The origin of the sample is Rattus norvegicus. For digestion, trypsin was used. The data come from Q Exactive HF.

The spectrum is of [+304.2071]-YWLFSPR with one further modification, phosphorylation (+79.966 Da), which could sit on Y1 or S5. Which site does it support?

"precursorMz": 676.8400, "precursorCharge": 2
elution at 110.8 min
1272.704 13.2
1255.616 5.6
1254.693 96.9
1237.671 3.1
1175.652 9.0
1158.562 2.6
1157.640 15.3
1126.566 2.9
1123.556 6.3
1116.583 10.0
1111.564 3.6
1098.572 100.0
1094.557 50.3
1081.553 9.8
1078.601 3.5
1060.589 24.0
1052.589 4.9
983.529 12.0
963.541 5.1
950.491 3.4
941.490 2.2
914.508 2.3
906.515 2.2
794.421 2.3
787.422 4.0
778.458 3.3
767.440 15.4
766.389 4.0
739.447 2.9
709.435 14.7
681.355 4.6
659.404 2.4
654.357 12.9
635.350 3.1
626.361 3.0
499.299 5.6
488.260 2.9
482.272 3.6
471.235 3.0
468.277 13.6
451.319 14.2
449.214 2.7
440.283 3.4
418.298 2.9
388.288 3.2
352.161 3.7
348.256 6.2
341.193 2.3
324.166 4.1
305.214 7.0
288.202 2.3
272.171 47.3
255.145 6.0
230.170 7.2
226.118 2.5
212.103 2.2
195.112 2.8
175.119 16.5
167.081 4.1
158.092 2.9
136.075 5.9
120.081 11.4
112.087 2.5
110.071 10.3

Position of the modification: S5. Written out: [+304.2071]-YWLFS[+79.9663]PR. Agreement with b1 at 468.277, b2 at 654.357 and b3 at 767.440 is found for S5 but not for Y1.

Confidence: 0.99
Labelled peaks:
175.119 → y1
272.171 → y2
468.277 → b1
654.357 → b2
767.440 → b3
914.508 → b4
158.092 → y1-NH3
255.145 → y2-NH3
341.193 → y3-H3PO4
488.260 → y4-H3PO4
787.422 → y6-H3PO4
983.529 → b5-H3PO4
440.283 → a1
626.361 → a2
739.447 → a3
112.087 → immonium R-NH3
120.081 → immonium F
136.075 → immonium Y
305.214 → tag ion